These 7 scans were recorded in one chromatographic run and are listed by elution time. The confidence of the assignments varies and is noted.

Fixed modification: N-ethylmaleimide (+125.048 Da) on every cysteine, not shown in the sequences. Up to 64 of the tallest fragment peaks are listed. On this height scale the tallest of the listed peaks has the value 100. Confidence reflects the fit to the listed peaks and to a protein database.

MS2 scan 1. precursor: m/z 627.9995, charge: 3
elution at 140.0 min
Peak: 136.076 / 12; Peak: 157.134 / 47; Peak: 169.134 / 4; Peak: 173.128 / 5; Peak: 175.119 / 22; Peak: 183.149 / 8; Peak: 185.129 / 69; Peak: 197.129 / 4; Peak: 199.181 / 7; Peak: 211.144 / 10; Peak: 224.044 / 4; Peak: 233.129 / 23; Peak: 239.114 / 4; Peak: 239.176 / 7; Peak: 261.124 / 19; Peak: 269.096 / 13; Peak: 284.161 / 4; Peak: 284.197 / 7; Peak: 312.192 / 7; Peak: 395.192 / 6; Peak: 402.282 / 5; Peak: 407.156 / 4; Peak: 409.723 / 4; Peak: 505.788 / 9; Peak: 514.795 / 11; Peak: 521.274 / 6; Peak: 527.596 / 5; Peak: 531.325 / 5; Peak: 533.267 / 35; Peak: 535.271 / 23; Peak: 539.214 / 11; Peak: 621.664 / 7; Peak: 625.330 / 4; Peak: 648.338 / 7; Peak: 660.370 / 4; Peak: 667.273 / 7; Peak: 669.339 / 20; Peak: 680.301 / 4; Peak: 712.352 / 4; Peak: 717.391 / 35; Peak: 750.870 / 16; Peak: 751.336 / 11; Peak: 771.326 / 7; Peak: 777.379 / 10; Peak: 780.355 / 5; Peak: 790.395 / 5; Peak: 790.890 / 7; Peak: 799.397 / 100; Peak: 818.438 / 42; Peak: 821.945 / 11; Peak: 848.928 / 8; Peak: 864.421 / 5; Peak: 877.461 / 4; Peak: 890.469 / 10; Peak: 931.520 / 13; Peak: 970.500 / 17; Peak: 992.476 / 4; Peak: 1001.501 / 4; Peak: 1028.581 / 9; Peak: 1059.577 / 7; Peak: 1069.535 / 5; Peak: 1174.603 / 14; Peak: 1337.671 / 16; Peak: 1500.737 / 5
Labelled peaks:
m/z 175.119: y1
m/z 402.282: y3
m/z 531.325: y4
m/z 660.370: y5
m/z 717.391: y6
m/z 818.438: y7
m/z 409.723: y7^2+
m/z 931.520: y8
m/z 1059.577: y9
m/z 1174.603: y10
m/z 1337.671: y11
m/z 669.339: y11^2+
m/z 1500.737: y12
m/z 750.870: y12^2+
m/z 799.397: y13^2+
m/z 533.267: y13^3+
m/z 848.928: y14^2+
m/z 185.129: b2
m/z 284.197: b3
m/z 790.395: y13-18^2+
m/z 790.890: y13-17^2+
m/z 157.134: a2
m/z 621.664: precursor-18^3+
m/z 169.134: VP-28 internal
m/z 197.129: VP internal
m/z 233.129: PY-28 internal
m/z 261.124: PY internal
m/z 407.156: YDQ internal
m/z 539.214: PYYD internal
m/z 667.273: PYYDQ internal
m/z 780.355: PYYDQL internal
m/z 136.076: imm. Y
First choice: ALVPYYDQLTGEEVKR via the M+1 peak
Probability correct: 99%
Lower-ranked matches: none
Formula: C85H133N21O27
Share of listed intensity explained: 71%

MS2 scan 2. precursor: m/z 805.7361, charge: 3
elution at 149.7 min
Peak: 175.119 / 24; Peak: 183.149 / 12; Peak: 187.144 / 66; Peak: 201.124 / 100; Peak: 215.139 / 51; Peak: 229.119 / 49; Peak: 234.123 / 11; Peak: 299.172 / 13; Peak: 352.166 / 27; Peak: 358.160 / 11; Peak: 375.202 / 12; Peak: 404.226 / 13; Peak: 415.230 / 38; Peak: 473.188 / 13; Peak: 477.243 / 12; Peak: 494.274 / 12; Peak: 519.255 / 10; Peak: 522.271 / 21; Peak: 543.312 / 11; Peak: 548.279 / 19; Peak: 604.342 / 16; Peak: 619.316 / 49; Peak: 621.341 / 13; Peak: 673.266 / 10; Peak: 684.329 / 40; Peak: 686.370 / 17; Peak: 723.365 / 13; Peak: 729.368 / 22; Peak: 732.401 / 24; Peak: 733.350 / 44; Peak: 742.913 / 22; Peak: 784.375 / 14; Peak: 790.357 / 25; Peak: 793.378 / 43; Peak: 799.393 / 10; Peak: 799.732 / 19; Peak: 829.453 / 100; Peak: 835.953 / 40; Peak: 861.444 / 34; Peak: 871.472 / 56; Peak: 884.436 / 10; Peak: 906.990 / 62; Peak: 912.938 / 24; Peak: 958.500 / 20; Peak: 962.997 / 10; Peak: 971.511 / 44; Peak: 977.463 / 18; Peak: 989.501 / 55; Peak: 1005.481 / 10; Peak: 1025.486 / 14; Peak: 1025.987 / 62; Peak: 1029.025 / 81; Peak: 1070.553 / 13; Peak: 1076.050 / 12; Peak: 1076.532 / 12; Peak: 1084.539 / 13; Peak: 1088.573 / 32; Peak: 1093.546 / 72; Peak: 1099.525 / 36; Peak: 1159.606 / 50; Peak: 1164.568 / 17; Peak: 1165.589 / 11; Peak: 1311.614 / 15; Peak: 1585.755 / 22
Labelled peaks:
m/z 175.119: y1
m/z 477.243: y4
m/z 548.279: y5
m/z 619.316: y6
m/z 732.401: y7
m/z 829.453: y8
m/z 415.230: y8^2+
m/z 958.500: y9
m/z 686.370: y12^2+
m/z 742.913: y13^2+
m/z 835.953: y14^2+
m/z 871.472: y15^2+
m/z 906.990: y16^2+
m/z 971.511: y17^2+
m/z 1029.025: y18^2+
m/z 1093.546: y19^2+
m/z 729.368: y19^3+
m/z 229.119: b2
m/z 358.160: b3
m/z 473.188: b4
m/z 673.266: b6
m/z 1585.755: b13
m/z 793.378: b13^2+
m/z 962.997: y17-17^2+
m/z 1084.539: y19-18^2+
m/z 784.375: b13-18^2+
m/z 201.124: a2
m/z 799.393: precursor-18^3+
m/z 799.732: precursor-17^3+
First choice: DLEDEAAWIREKEPIAASTNR via the M+1 peak
Probability correct: 99%
Lower-ranked matches: none
Formula: C103H164N30O37
Share of listed intensity explained: 55%

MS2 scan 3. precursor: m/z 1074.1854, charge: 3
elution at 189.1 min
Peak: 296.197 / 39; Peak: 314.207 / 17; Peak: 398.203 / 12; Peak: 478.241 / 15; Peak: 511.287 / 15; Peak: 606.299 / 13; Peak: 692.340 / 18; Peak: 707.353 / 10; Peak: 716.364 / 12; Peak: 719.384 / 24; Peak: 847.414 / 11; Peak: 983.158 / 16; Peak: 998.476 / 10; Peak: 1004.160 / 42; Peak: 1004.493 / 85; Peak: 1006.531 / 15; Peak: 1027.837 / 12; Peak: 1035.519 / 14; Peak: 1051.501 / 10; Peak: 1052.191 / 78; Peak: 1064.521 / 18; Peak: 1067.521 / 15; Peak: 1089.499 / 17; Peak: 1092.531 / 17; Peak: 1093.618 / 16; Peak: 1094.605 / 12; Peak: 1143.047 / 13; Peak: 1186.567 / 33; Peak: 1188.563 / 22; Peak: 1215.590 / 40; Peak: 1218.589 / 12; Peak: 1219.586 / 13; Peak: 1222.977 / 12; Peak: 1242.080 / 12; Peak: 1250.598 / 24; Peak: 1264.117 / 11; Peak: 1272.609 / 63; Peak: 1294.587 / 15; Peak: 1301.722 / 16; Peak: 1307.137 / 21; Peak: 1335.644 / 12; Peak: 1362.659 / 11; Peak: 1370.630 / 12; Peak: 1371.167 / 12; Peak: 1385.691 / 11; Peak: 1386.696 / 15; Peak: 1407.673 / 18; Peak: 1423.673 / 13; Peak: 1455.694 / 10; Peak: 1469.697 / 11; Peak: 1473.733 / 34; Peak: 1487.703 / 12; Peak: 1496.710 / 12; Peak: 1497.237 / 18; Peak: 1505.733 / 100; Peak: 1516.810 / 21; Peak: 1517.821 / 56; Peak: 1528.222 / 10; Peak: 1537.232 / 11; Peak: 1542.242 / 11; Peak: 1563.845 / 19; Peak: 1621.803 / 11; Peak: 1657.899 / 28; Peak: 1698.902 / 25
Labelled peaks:
m/z 692.340: y6
m/z 1294.587: y11
m/z 1407.673: y12
m/z 1621.803: y14
m/z 1143.047: y20^2+
m/z 1186.567: y21^2+
m/z 1250.598: y22^2+
m/z 1307.137: y23^2+
m/z 1371.167: y24^2+
m/z 1505.733: y27^2+
m/z 1004.160: y27^3+
m/z 1027.837: y28^3+
m/z 478.241: b5
m/z 606.299: b6
m/z 719.384: b7
m/z 1035.519: b10
m/z 1370.630: b13
m/z 1469.697: b14
m/z 1264.117: b23^2+
m/z 1218.589: y22-64^2+
m/z 1242.080: y22-17^2+
m/z 1362.659: y24-17^2+
m/z 1473.733: y27-64^2+
m/z 1528.222: b28-17^2+
m/z 1052.191: precursor-64^3+
m/z 1067.521: precursor-18^3+
m/z 398.203: PTAQ internal
m/z 511.287: PTAQI internal
m/z 1004.493: y27^3+ iso1
First choice: HAPTAQIQSTGYDVQTLIAEMRDGM[Oxidation]NQVK via the M+2 peak
Probability correct: 85%
Lower-ranked matches: none of these, probability 15%
Formula: C135H220N40O47S2
Share of listed intensity explained: 52%

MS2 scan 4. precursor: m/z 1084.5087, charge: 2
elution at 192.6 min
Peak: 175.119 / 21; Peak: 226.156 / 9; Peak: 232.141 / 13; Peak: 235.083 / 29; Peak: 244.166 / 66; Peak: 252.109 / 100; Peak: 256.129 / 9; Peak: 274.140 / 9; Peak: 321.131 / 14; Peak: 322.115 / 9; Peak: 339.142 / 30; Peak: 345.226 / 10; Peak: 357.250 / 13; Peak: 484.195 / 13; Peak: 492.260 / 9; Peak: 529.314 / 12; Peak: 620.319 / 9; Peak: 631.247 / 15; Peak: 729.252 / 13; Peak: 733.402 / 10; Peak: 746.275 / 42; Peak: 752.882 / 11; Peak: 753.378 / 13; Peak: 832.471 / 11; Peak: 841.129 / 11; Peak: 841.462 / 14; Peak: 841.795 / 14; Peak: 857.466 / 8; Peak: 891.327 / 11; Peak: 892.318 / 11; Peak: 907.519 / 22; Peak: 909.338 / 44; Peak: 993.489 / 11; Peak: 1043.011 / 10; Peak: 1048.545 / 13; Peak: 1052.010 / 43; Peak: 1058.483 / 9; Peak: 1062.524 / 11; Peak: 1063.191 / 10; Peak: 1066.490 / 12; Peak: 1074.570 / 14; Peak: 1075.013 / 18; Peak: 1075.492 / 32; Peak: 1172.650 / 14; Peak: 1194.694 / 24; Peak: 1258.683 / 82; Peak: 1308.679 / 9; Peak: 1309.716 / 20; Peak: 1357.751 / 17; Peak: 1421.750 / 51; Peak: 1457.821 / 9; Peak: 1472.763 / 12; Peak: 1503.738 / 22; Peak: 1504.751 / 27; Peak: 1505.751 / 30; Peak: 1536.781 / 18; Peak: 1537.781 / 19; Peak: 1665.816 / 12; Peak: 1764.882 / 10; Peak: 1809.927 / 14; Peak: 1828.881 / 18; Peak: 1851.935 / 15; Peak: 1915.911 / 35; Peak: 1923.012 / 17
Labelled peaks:
m/z 175.119: y1
m/z 232.141: y2
m/z 345.226: y3
m/z 492.260: y4
m/z 620.319: y5
m/z 733.402: y6
m/z 832.471: y7
m/z 1048.545: y9
m/z 1258.683: y11
m/z 1421.750: y12
m/z 1536.781: y13
m/z 1665.816: y14
m/z 1828.881: y15
m/z 1915.911: y16
m/z 252.109: b2
m/z 339.142: b3
m/z 631.247: b5
m/z 746.275: b6
m/z 909.338: b7
m/z 1357.751: y12-64
m/z 1764.882: y15-64
m/z 235.083: b2-17
m/z 321.131: b3-18
m/z 322.115: b3-17
m/z 484.195: b4-18
m/z 729.252: b6-17
m/z 891.327: b7-18
m/z 892.318: b7-17
m/z 1052.010: precursor-64^2+
m/z 1075.013: precursor-18^2+
m/z 1075.492: precursor-17^2+
m/z 1537.781: y13 iso1
First choice: NHSYEDYPITDVLQM[Oxidation]IGR via the M+1 peak
Probability correct: 99%
Lower-ranked matches: none
Formula: C94H143N25O32S
Share of listed intensity explained: 61%

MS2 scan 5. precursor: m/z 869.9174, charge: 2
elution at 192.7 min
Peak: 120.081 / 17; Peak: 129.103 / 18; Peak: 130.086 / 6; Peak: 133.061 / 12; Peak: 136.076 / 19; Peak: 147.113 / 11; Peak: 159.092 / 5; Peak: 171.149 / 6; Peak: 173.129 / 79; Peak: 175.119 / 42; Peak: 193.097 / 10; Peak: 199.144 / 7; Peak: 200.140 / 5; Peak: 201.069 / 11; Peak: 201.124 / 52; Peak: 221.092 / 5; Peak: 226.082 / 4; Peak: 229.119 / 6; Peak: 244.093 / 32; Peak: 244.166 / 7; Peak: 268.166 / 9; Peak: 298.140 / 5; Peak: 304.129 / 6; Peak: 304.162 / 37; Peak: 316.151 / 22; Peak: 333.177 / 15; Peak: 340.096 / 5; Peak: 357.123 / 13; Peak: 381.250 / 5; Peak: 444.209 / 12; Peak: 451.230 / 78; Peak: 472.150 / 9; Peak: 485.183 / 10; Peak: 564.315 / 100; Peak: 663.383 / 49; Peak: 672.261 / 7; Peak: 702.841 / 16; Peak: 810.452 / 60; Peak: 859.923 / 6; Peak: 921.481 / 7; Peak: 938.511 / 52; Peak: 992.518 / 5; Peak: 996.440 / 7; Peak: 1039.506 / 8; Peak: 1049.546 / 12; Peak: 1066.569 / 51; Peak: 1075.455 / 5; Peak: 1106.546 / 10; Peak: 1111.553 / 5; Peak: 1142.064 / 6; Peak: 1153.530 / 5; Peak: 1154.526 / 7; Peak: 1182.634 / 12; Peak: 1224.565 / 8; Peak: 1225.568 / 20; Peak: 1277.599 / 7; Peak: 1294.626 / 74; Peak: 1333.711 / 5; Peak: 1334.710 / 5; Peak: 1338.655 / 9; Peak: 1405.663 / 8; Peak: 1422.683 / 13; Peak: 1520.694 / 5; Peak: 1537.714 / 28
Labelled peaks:
m/z 175.119: y1
m/z 304.162: y2
m/z 451.230: y3
m/z 564.315: y4
m/z 663.383: y5
m/z 810.452: y6
m/z 938.511: y7
m/z 1066.569: y8
m/z 1294.626: y9
m/z 1422.683: y10
m/z 1537.714: y11
m/z 201.124: b2
m/z 316.151: b3
m/z 444.209: b4
m/z 672.261: b5
m/z 1075.455: b8
m/z 921.481: y7-17
m/z 1049.546: y8-17
m/z 1277.599: y9-17
m/z 1405.663: y10-17
m/z 702.841: y10-18^2+
m/z 1520.694: y11-17
m/z 298.140: b3-18
m/z 173.129: a2
m/z 229.119: LD internal
m/z 244.093: DQ internal
m/z 357.123: QC internal
m/z 472.150: DQC internal
m/z 485.183: QCQ internal
m/z 120.081: imm. F
First choice: SLDQCQQFVLFER via the M+1 peak
Probability correct: 99%
Lower-ranked matches: none
Formula: C77H116N20O24S
Share of listed intensity explained: 76%

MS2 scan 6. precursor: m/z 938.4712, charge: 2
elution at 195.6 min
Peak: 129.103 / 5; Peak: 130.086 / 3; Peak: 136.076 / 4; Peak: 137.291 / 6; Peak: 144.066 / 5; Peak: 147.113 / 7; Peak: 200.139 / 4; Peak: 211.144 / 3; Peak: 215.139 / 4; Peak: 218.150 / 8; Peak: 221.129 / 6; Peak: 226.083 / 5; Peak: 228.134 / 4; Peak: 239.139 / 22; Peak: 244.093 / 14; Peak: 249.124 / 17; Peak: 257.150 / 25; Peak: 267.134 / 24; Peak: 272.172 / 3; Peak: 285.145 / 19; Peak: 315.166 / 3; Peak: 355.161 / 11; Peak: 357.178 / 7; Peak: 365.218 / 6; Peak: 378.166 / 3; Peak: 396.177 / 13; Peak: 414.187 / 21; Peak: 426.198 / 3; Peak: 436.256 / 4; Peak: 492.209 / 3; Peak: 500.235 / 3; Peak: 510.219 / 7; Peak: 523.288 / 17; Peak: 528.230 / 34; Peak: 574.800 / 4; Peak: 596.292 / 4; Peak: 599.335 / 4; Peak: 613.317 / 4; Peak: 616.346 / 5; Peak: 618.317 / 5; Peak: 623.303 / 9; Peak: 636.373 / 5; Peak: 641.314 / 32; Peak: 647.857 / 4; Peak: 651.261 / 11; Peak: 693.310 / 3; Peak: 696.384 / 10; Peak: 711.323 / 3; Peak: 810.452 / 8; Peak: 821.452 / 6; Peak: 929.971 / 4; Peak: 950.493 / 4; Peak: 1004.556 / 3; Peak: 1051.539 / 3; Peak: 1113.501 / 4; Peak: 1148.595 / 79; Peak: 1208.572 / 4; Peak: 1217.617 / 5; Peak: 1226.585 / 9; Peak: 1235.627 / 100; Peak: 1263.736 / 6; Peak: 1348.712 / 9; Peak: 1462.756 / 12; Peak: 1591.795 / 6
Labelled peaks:
m/z 147.113: y1
m/z 218.150: y2
m/z 365.218: y3
m/z 436.256: y4
m/z 523.288: y5
m/z 636.373: y6
m/z 821.452: y8
m/z 950.493: y9
m/z 1051.539: y10
m/z 1148.595: y11
m/z 574.800: y11^2+
m/z 1235.627: y12
m/z 618.317: y12^2+
m/z 1348.712: y13
m/z 1462.756: y14
m/z 1591.795: y15
m/z 285.145: b2
m/z 414.187: b3
m/z 528.230: b4
m/z 641.314: b5
m/z 129.103: y1-18
m/z 130.086: y1-17
m/z 200.139: y2-18
m/z 1217.617: y12-18
m/z 267.134: b2-18
m/z 396.177: b3-18
m/z 510.219: b4-18
m/z 623.303: b5-18
m/z 711.323: b6-17
m/z 144.066: a1
m/z 257.150: a2
m/z 500.235: a4
m/z 613.317: a5
m/z 226.083: EN-18 internal
m/z 228.134: NI internal
m/z 244.093: EN internal
m/z 315.166: NIS internal
m/z 357.178: IEN internal
First choice: [Acetyl]-EIENISPTENAISAFAK
Probability correct: 55%
Lower-ranked matches: none of these, probability 45%

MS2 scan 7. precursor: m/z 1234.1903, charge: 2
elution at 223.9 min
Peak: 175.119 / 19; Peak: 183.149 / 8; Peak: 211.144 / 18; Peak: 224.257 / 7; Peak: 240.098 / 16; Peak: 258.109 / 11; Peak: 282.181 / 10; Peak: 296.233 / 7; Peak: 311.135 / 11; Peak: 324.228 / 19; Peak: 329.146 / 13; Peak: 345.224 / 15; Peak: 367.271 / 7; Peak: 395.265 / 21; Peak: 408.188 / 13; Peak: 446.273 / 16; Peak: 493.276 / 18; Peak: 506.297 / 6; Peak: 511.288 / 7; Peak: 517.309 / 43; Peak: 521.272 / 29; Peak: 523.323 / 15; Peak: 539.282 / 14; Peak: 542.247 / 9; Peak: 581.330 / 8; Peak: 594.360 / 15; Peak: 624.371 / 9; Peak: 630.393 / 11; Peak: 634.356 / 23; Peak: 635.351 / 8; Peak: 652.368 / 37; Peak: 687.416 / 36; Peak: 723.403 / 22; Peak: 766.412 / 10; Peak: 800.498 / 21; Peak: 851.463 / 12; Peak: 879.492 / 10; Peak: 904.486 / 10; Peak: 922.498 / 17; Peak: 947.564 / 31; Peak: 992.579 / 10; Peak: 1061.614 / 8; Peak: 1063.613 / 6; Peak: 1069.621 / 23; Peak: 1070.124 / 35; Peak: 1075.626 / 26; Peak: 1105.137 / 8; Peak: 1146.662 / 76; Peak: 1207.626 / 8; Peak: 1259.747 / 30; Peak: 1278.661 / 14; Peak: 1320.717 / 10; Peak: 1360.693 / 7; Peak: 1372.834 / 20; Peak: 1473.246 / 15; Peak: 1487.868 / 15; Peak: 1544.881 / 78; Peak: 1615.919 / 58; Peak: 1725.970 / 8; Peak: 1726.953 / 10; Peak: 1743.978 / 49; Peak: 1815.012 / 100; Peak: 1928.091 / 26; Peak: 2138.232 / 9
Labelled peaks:
m/z 175.119: y1
m/z 345.224: y3
m/z 446.273: y4
m/z 517.309: y5
m/z 630.393: y6
m/z 687.416: y7
m/z 800.498: y8
m/z 947.564: y9
m/z 1075.626: y10
m/z 1146.662: y11
m/z 1259.747: y12
m/z 1372.834: y13
m/z 1487.868: y14
m/z 1544.881: y15
m/z 1615.919: y16
m/z 1743.978: y17
m/z 1815.012: y18
m/z 1928.091: y19
m/z 2138.232: y21
m/z 1069.621: y21^2+
m/z 1105.137: y22^2+
m/z 258.109: b2
m/z 329.146: b3
m/z 539.282: b5
m/z 652.368: b6
m/z 723.403: b7
m/z 851.463: b8
m/z 922.498: b9
m/z 1207.626: b12
m/z 1320.717: b13
m/z 1725.970: y17-18
m/z 1726.953: y17-17
m/z 240.098: b2-18
m/z 311.135: b3-18
m/z 408.188: b4-18
m/z 521.272: b5-18
m/z 634.356: b6-18
m/z 904.486: b9-18
m/z 511.288: a5
m/z 624.371: a6
m/z 183.149: PL-28 internal
m/z 211.144: PL internal
m/z 282.181: APL internal
m/z 324.228: PLI internal
m/z 395.265: APLI internal
m/z 523.323: PLIAQ internal
m/z 594.360: PLIAQA internal
m/z 1070.124: y21^2+ iso1
First choice: EQAPLIAQAGDLIAQFLGLATGLR via the M+1 peak
Probability correct: 99%
Lower-ranked matches: none
Formula: C111H184N30O33
Share of listed intensity explained: 88%

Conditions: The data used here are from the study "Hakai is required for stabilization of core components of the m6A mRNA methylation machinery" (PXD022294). The sample originates from Drosophila melanogaster. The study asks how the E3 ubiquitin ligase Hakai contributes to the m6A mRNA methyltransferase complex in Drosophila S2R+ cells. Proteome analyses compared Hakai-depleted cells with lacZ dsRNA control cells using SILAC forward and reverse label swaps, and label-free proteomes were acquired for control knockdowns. Experimental condition: strain: S2R+; material: cells; genotype: control knockdown (lacZ dsRNA). The proteins were cleaved with trypsin. MS/MS on Q Exactive Plus, fragmentation by HCD.